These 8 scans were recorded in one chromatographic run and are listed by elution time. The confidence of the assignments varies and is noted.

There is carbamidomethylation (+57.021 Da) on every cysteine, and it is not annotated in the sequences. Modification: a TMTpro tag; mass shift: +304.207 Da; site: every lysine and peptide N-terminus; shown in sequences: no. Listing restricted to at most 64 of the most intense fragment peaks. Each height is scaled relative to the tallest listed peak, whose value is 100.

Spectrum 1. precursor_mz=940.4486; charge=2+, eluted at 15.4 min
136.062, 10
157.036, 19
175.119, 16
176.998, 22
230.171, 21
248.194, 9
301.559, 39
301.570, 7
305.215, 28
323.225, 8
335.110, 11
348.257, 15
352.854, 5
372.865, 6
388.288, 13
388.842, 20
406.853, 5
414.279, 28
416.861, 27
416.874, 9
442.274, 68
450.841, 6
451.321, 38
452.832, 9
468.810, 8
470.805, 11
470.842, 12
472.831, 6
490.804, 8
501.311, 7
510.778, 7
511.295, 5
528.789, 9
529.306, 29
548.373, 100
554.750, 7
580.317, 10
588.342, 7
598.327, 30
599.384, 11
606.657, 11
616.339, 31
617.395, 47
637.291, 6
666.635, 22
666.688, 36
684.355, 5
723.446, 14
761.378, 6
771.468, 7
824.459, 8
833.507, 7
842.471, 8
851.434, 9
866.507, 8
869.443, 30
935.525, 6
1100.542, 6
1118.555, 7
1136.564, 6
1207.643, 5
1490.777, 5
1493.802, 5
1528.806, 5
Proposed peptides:
  HSSPSS[Phospho]PTS[Phospho]PK	0.60
  HSSPS[Phospho]SPTS[Phospho]PK	0.20
  HSSPSSPT[Phospho]S[Phospho]PK	0.10
Species: Mus musculus
Measured neutral mass: 1878.883 Da
Assigned peaks, taking the likeliest candidate:
136.062, 10 [none]
157.036, 19 [none]
175.119, 16 [none]
176.998, 22 [none]
230.171, 21 [none]
248.194, 9 [none]
301.559, 39 [none]
301.570, 7 [none]
305.215, 28 [tag ion]
323.225, 8 [none]
335.110, 11 [none]
348.257, 15 [none]
352.854, 5 [none]
372.865, 6 [none]
388.288, 13 [none]
388.842, 20 [none]
406.853, 5 [none]
414.279, 28 [a1]
416.861, 27 [none]
416.874, 9 [none]
442.274, 68 [b1]
450.841, 6 [none]
451.321, 38 [y1]
452.832, 9 [none]
468.810, 8 [none]
470.805, 11 [none]
470.842, 12 [none]
472.831, 6 [none]
490.804, 8 [none]
501.311, 7 [a2]
510.778, 7 [none]
511.295, 5 [b2-H2O]
528.789, 9 [none]
529.306, 29 [b2]
548.373, 100 [y2]
554.750, 7 [none]
580.317, 10 [none]
588.342, 7 [a3]
598.327, 30 [b3-H2O]
599.384, 11 [none]
606.657, 11 [none]
616.339, 31 [b3]
617.395, 47 [y3-H3PO4]
637.291, 6 [none]
666.635, 22 [none]
666.688, 36 [none]
684.355, 5 [none]
723.446, 14 [none]
761.378, 6 [none]
771.468, 7 [none]
824.459, 8 [none]
833.507, 7 [none]
842.471, 8 [none]
851.434, 9 [none]
866.507, 8 [none]
869.443, 30 [b6-H3PO4]
935.525, 6 [none]
1100.542, 6 [none]
1118.555, 7 [none]
1136.564, 6 [none]
1207.643, 5 [none]
1490.777, 5 [none]
1493.802, 5 [none]
1528.806, 5 [none]

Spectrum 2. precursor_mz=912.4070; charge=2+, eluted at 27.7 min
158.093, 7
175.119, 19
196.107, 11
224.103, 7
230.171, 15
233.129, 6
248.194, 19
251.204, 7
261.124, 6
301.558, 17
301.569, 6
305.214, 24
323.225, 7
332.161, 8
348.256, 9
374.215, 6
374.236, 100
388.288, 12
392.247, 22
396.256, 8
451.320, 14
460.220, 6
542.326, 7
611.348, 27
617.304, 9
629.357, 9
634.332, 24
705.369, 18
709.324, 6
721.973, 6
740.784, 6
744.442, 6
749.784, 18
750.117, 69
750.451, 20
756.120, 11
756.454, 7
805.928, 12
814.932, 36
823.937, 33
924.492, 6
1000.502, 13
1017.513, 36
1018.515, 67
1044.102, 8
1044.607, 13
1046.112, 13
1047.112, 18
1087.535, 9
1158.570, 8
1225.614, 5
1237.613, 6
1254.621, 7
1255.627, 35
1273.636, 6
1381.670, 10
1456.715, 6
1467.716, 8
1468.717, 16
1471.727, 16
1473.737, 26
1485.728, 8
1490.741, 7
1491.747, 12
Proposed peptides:
  S[Phospho]PAS[Phospho]PSQAPYAQR	0.98
Mass error: +1.0 ppm
Explained intensity: 16%
Species: Mus musculus
Measured neutral mass: 1822.799 Da
Order taken from the database: S1-S4, P5-Q7, P9-Y10, A11-Q12
Assigned peaks:
158.093, 7 [y1-NH3]
175.119, 19 [y1]
196.107, 11 [none]
224.103, 7 [none]
230.171, 15 [none]
233.129, 6 [none]
248.194, 19 [none]
251.204, 7 [none]
261.124, 6 [none]
301.558, 17 [none]
301.569, 6 [none]
305.214, 24 [tag ion]
323.225, 7 [none]
332.161, 8 [none]
348.256, 9 [none]
374.215, 6 [y3]
374.236, 100 [none]
388.288, 12 [none]
392.247, 22 [none]
396.256, 8 [none]
451.320, 14 [none]
460.220, 6 [none]
542.326, 7 [b3-H3PO4]
611.348, 27 [none]
617.304, 9 [y5-NH3]
629.357, 9 [none]
634.332, 24 [y5]
705.369, 18 [y6]
709.324, 6 [b4-H3PO4]
721.973, 6 [none]
740.784, 6 [none]
744.442, 6 [none]
749.784, 18 [none]
750.117, 69 [none]
750.451, 20 [none]
756.120, 11 [none]
756.454, 7 [none]
805.928, 12 [none]
814.932, 36 [none]
823.937, 33 [none]
924.492, 6 [none]
1000.502, 13 [none]
1017.513, 36 [y9]
1018.515, 67 [none]
1044.102, 8 [none]
1044.607, 13 [none]
1046.112, 13 [none]
1047.112, 18 [none]
1087.535, 9 [none]
1158.570, 8 [none]
1225.614, 5 [none]
1237.613, 6 [none]
1254.621, 7 [y12-H3PO4]
1255.627, 35 [none]
1273.636, 6 [none]
1381.670, 10 [none]
1456.715, 6 [none]
1467.716, 8 [none]
1468.717, 16 [none]
1471.727, 16 [none]
1473.737, 26 [none]
1485.728, 8 [none]
1490.741, 7 [none]
1491.747, 12 [none]

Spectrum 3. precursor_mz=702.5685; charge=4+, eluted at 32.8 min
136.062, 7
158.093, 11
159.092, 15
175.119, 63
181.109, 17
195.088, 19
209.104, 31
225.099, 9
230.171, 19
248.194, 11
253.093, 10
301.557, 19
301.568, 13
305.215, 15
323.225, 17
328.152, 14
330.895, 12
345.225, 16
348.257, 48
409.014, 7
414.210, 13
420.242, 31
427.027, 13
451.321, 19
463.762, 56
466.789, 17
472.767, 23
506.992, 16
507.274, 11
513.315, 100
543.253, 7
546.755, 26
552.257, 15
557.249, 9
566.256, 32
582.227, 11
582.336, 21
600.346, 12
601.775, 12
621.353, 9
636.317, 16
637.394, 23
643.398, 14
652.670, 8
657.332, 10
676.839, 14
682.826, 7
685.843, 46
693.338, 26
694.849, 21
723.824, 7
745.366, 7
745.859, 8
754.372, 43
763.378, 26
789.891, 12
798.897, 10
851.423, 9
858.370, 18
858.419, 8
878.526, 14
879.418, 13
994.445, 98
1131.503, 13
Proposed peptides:
  DSEGWDHAHGGGTGDTSRS[Phospho]PAGLR	0.40
  DSEGWDHAHGGGTGDTS[Phospho]RSPAGLR	0.30
  DSEGWDHAHGGGTGDT[Phospho]SRSPAGLR	0.15
  DSEGWDHAHGGGT[Phospho]GDTSRSPAGLR	0.10
Species: Mus musculus
Measured neutral mass: 2806.245 Da
Assigned peaks, taking the likeliest candidate:
136.062, 7 [none]
158.093, 11 [y1-NH3]
159.092, 15 [immonium W]
175.119, 63 [y1]
181.109, 17 [HA-CO internal]
195.088, 19 [HG internal]
209.104, 31 [HA internal]
225.099, 9 [DH-CO internal]
230.171, 19 [none]
248.194, 11 [none]
253.093, 10 [DH internal]
301.557, 19 [none]
301.568, 13 [none]
305.215, 15 [tag ion]
323.225, 17 [none]
328.152, 14 [none]
330.895, 12 [none]
345.225, 16 [y3]
348.257, 48 [none]
409.014, 7 [none]
414.210, 13 [none]
420.242, 31 [b1]
427.027, 13 [none]
451.321, 19 [none]
463.762, 56 [y9-H3PO4++]
466.789, 17 [none]
472.767, 23 [none]
506.992, 16 [none]
507.274, 11 [b2]
513.315, 100 [y5]
543.253, 7 [none]
546.755, 26 [none]
552.257, 15 [none]
557.249, 9 [b7-H2O++]
566.256, 32 [b7++]
582.227, 11 [none]
582.336, 21 [y6-H3PO4]
600.346, 12 [none]
601.775, 12 [b8++]
621.353, 9 [none]
636.317, 16 [b3]
637.394, 23 [none]
643.398, 14 [none]
652.670, 8 [none]
657.332, 10 [y14-H3PO4++]
676.839, 14 [none]
682.826, 7 [none]
685.843, 46 [y15-H3PO4++]
693.338, 26 [b4]
694.849, 21 [none]
723.824, 7 [none]
745.366, 7 [none]
745.859, 8 [none]
754.372, 43 [y16-H3PO4++]
763.378, 26 [none]
789.891, 12 [y17-H3PO4++]
798.897, 10 [none]
851.423, 9 [a5]
858.370, 18 [none]
858.419, 8 [y18-H3PO4++]
878.526, 14 [none]
879.418, 13 [b5]
994.445, 98 [b6]
1131.503, 13 [b7]

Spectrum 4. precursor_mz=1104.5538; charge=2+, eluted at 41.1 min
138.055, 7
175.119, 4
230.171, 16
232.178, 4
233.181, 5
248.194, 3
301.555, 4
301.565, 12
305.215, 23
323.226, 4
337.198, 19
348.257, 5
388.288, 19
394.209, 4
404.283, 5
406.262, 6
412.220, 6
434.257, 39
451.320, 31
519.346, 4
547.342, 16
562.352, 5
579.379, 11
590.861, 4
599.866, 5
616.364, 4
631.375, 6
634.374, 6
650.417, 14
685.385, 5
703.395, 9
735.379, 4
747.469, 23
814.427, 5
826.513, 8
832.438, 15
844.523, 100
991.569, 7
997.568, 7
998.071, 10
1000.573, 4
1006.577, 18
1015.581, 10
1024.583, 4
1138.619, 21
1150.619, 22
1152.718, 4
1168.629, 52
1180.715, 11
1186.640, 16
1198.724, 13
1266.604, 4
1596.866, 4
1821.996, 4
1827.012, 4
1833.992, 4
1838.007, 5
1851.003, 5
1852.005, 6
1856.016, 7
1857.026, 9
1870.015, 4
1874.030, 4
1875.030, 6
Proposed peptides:
  ELSS[Phospho]EPRT[Phospho]PPAQK	0.95
Mass error: +2.0 ppm
Explained intensity: 45%
Species: Mus musculus
Measured neutral mass: 2207.093 Da
Order taken from the database: S4-T8
Assigned peaks:
138.055, 7 [none]
175.119, 4 [none]
230.171, 16 [none]
232.178, 4 [none]
233.181, 5 [none]
248.194, 3 [none]
301.555, 4 [none]
301.565, 12 [none]
305.215, 23 [tag ion]
323.226, 4 [none]
337.198, 19 [none]
348.257, 5 [none]
388.288, 19 [none]
394.209, 4 [PPAQ internal]
404.283, 5 [none]
406.262, 6 [a1]
412.220, 6 [none]
434.257, 39 [b1]
451.320, 31 [y1]
519.346, 4 [a2]
547.342, 16 [b2]
562.352, 5 [y2-NH3]
579.379, 11 [y2]
590.861, 4 [y8-H3PO4++]
599.866, 5 [none]
616.364, 4 [b3-H2O]
631.375, 6 [none]
634.374, 6 [b3]
650.417, 14 [y3]
685.385, 5 [none]
703.395, 9 [b4-H3PO4]
735.379, 4 [none]
747.469, 23 [y4]
814.427, 5 [none]
826.513, 8 [none]
832.438, 15 [b5-H3PO4]
844.523, 100 [y5]
991.569, 7 [none]
997.568, 7 [none]
998.071, 10 [none]
1000.573, 4 [none]
1006.577, 18 [none]
1015.581, 10 [none]
1024.583, 4 [none]
1138.619, 21 [none]
1150.619, 22 [none]
1152.718, 4 [none]
1168.629, 52 [none]
1180.715, 11 [y8-H3PO4]
1186.640, 16 [none]
1198.724, 13 [none]
1266.604, 4 [b8-H3PO4]
1596.866, 4 [none]
1821.996, 4 [none]
1827.012, 4 [none]
1833.992, 4 [none]
1838.007, 5 [none]
1851.003, 5 [none]
1852.005, 6 [none]
1856.016, 7 [none]
1857.026, 9 [none]
1870.015, 4 [none]
1874.030, 4 [none]
1875.030, 6 [none]

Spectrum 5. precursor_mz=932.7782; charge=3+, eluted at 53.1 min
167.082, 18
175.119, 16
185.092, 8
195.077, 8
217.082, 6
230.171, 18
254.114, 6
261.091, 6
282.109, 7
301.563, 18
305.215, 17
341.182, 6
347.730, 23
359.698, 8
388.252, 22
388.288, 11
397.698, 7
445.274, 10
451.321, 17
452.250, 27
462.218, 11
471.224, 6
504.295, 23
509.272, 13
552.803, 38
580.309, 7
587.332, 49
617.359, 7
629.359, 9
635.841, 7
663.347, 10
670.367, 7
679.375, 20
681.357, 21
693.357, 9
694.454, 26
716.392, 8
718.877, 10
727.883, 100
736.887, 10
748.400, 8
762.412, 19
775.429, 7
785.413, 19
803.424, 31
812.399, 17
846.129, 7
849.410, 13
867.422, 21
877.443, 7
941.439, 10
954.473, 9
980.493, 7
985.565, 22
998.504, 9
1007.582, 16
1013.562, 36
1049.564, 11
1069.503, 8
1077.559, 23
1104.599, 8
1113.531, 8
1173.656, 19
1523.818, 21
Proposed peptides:
  M[Oxidation]GPSSSPIPS[Phospho]PSPS[Phospho]PTDSKR	0.70
  M[Oxidation]GPSSSPIPSPS[Phospho]PS[Phospho]PTDSKR	0.25
Species: Mus musculus
Measured neutral mass: 2795.313 Da
Assigned peaks, taking the likeliest candidate:
167.082, 18 [none]
175.119, 16 [y1]
185.092, 8 [none]
195.077, 8 [none]
217.082, 6 [none]
230.171, 18 [none]
254.114, 6 [none]
261.091, 6 [none]
282.109, 7 [none]
301.563, 18 [none]
305.215, 17 [tag ion]
341.182, 6 [none]
347.730, 23 [y3++]
359.698, 8 [none]
388.252, 22 [none]
388.288, 11 [none]
397.698, 7 [none]
445.274, 10 [b2-CH4SO]
451.321, 17 [none]
452.250, 27 [b1]
462.218, 11 [none]
471.224, 6 [none]
504.295, 23 [y6++]
509.272, 13 [b2]
552.803, 38 [none]
580.309, 7 [none]
587.332, 49 [y8-H3PO4++]
617.359, 7 [none]
629.359, 9 [b4-CH4SO]
635.841, 7 [none]
663.347, 10 [none]
670.367, 7 [none]
679.375, 20 [y10-H3PO4++]
681.357, 21 [none]
693.357, 9 [b4]
694.454, 26 [y3]
716.392, 8 [b5-CH4SO]
718.877, 10 [none]
727.883, 100 [none]
736.887, 10 [none]
748.400, 8 [none]
762.412, 19 [none]
775.429, 7 [none]
785.413, 19 [none]
803.424, 31 [b6-CH4SO]
812.399, 17 [none]
846.129, 7 [none]
849.410, 13 [b6-H2O]
867.422, 21 [b6]
877.443, 7 [none]
941.439, 10 [none]
954.473, 9 [none]
980.493, 7 [none]
985.565, 22 [none]
998.504, 9 [none]
1007.582, 16 [y6]
1013.562, 36 [b8-CH4SO]
1049.564, 11 [a8]
1069.503, 8 [none]
1077.559, 23 [b8]
1104.599, 8 [none]
1113.531, 8 [none]
1173.656, 19 [y8-H3PO4]
1523.818, 21 [none]

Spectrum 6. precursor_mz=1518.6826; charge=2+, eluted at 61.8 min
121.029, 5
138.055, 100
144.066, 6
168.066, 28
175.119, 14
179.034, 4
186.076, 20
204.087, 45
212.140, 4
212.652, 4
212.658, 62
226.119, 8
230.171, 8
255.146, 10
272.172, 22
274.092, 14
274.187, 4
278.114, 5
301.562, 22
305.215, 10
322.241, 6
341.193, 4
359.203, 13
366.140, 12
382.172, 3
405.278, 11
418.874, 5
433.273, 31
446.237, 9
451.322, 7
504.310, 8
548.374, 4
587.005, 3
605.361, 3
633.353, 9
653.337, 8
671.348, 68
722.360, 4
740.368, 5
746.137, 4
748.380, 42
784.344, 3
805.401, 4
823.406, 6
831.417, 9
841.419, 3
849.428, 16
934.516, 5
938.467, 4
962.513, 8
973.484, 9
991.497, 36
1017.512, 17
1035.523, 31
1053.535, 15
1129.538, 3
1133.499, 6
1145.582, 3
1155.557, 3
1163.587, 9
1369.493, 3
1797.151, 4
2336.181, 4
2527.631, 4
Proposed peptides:
  QAEDTISNASSQLSS[Phospho]PPTS[Phospho]PQSSPR	0.50
  QAEDTISNAS[Phospho]SQLSSPPTS[Phospho]PQSSPR	0.20
  QAEDTISNASS[Phospho]QLSSPPTS[Phospho]PQSSPR	0.15
  QAEDTISNASSQLS[Phospho]SPPTS[Phospho]PQSSPR	0.10
Species: Mus musculus
Measured neutral mass: 3035.351 Da
Assigned peaks, taking the likeliest candidate:
121.029, 5 [none]
138.055, 100 [none]
144.066, 6 [none]
168.066, 28 [none]
175.119, 14 [y1]
179.034, 4 [none]
186.076, 20 [none]
204.087, 45 [none]
212.140, 4 [none]
212.652, 4 [none]
212.658, 62 [none]
226.119, 8 [PQ internal]
230.171, 8 [none]
255.146, 10 [y2-NH3]
272.172, 22 [y2]
274.092, 14 [none]
274.187, 4 [none]
278.114, 5 [none]
301.562, 22 [none]
305.215, 10 [tag ion]
322.241, 6 [none]
341.193, 4 [y3-H2O]
359.203, 13 [y3]
366.140, 12 [none]
382.172, 3 [none]
405.278, 11 [a1]
418.874, 5 [none]
433.273, 31 [b1]
446.237, 9 [y4]
451.322, 7 [none]
504.310, 8 [b2]
548.374, 4 [none]
587.005, 3 [none]
605.361, 3 [a3]
633.353, 9 [b3]
653.337, 8 [y6-H2O]
671.348, 68 [y6]
722.360, 4 [none]
740.368, 5 [y7-H3PO4]
746.137, 4 [none]
748.380, 42 [b4]
784.344, 3 [none]
805.401, 4 [none]
823.406, 6 [none]
831.417, 9 [b5-H2O]
841.419, 3 [y8-H3PO4]
849.428, 16 [b5]
934.516, 5 [a6]
938.467, 4 [y9-H3PO4]
962.513, 8 [b6]
973.484, 9 [none]
991.497, 36 [none]
1017.512, 17 [none]
1035.523, 31 [y10-H3PO4]
1053.535, 15 [none]
1129.538, 3 [none]
1133.499, 6 [y10]
1145.582, 3 [b8-H2O]
1155.557, 3 [none]
1163.587, 9 [b8]
1369.493, 3 [none]
1797.151, 4 [none]
2336.181, 4 [none]
2527.631, 4 [none]

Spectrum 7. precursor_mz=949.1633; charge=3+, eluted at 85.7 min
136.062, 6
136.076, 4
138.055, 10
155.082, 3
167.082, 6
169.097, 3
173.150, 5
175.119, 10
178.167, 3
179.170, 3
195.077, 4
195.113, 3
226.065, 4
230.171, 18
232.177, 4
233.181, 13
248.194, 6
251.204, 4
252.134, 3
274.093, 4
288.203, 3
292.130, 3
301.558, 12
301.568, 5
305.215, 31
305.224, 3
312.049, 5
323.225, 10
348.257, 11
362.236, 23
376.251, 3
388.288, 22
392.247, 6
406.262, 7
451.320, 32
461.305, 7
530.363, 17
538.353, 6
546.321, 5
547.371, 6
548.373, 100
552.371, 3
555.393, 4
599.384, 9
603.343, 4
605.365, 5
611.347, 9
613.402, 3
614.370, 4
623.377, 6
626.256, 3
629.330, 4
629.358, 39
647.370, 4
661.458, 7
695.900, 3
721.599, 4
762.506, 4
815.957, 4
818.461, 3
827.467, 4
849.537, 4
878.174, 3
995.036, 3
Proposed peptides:
  GPSTPKS[Phospho]PGAS[Phospho]NFSTLPK	0.90
Mass error: +1.2 ppm
Explained intensity: 48%
Species: Mus musculus
Measured neutral mass: 2844.468 Da
Order taken from the database: P2-S3, P5-F13
Assigned peaks:
136.062, 6 [none]
136.076, 4 [none]
138.055, 10 [none]
155.082, 3 [none]
167.082, 6 [none]
169.097, 3 [none]
173.150, 5 [none]
175.119, 10 [none]
178.167, 3 [none]
179.170, 3 [none]
195.077, 4 [none]
195.113, 3 [none]
226.065, 4 [none]
230.171, 18 [none]
232.177, 4 [none]
233.181, 13 [none]
248.194, 6 [none]
251.204, 4 [none]
252.134, 3 [none]
274.093, 4 [none]
288.203, 3 [none]
292.130, 3 [none]
301.558, 12 [none]
301.568, 5 [none]
305.215, 31 [tag ion]
305.224, 3 [none]
312.049, 5 [none]
323.225, 10 [none]
348.257, 11 [none]
362.236, 23 [b1]
376.251, 3 [none]
388.288, 22 [none]
392.247, 6 [none]
406.262, 7 [none]
451.320, 32 [y1]
461.305, 7 [none]
530.363, 17 [y2-H2O]
538.353, 6 [none]
546.321, 5 [b3]
547.371, 6 [none]
548.373, 100 [y2]
552.371, 3 [none]
555.393, 4 [none]
599.384, 9 [none]
603.343, 4 [none]
605.365, 5 [none]
611.347, 9 [none]
613.402, 3 [none]
614.370, 4 [none]
623.377, 6 [b7-H3PO4++]
626.256, 3 [none]
629.330, 4 [none]
629.358, 39 [b4-H2O]
647.370, 4 [b4]
661.458, 7 [y3]
695.900, 3 [none]
721.599, 4 [none]
762.506, 4 [y4]
815.957, 4 [none]
818.461, 3 [none]
827.467, 4 [none]
849.537, 4 [y5]
878.174, 3 [none]
995.036, 3 [none]

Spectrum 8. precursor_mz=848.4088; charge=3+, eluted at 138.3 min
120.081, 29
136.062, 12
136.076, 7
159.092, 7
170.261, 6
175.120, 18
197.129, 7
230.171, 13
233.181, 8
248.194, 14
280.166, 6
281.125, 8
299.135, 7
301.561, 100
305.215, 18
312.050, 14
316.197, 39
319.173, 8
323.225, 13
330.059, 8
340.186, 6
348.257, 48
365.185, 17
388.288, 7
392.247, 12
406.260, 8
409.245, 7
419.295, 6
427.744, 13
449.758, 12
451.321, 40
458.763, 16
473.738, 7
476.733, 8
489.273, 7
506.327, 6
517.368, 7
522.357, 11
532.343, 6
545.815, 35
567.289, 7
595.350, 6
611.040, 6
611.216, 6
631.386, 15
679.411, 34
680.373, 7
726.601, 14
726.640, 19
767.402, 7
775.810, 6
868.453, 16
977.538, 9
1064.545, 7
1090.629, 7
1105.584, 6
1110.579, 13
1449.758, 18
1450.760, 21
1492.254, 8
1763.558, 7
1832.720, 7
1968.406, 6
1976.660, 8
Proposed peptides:
  SRT[Phospho]PTS[Phospho]PLEELTSLFTSGR	0.90
  SRT[Phospho]PT[Phospho]SPLEELTSLFTSGR	0.05
Mass error: +0.1 ppm
Explained intensity: 28%
Species: Mus musculus
Measured neutral mass: 2542.205 Da
Order taken from the database: R2-T3, P4-S6, P7-E9, E10-L11, F15-T16, S17-G18
Assigned peaks, taking the likeliest candidate:
120.081, 29 [immonium F]
136.062, 12 [none]
136.076, 7 [none]
159.092, 7 [none]
170.261, 6 [none]
175.120, 18 [y1]
197.129, 7 [none]
230.171, 13 [none]
233.181, 8 [none]
248.194, 14 [none]
280.166, 6 [none]
281.125, 8 [none]
299.135, 7 [none]
301.561, 100 [none]
305.215, 18 [tag ion]
312.050, 14 [none]
316.197, 39 [b3-H3PO4++]
319.173, 8 [y3]
323.225, 13 [none]
330.059, 8 [none]
340.186, 6 [PLE internal]
348.257, 48 [none]
365.185, 17 [b3++]
388.288, 7 [none]
392.247, 12 [b1]
406.260, 8 [none]
409.245, 7 [none]
419.295, 6 [none]
427.744, 13 [none]
449.758, 12 [none]
451.321, 40 [none]
458.763, 16 [none]
473.738, 7 [none]
476.733, 8 [none]
489.273, 7 [none]
506.327, 6 [none]
517.368, 7 [none]
522.357, 11 [none]
532.343, 6 [none]
545.815, 35 [none]
567.289, 7 [y5]
595.350, 6 [none]
611.040, 6 [none]
611.216, 6 [none]
631.386, 15 [b3-H3PO4]
679.411, 34 [none]
680.373, 7 [y6]
726.601, 14 [none]
726.640, 19 [none]
767.402, 7 [y7]
775.810, 6 [none]
868.453, 16 [y8]
977.538, 9 [none]
1064.545, 7 [none]
1090.629, 7 [none]
1105.584, 6 [none]
1110.579, 13 [y10]
1449.758, 18 [y13]
1450.760, 21 [y13 13C]
1492.254, 8 [none]
1763.558, 7 [none]
1832.720, 7 [none]
1968.406, 6 [none]
1976.660, 8 [none]

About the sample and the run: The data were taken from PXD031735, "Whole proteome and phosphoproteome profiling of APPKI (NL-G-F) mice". This sample is of Mus musculus origin. Conditions of this sample: material: brain. The proteins were cleaved with trypsin. Run on Q Exactive HF, fragmented with HCD.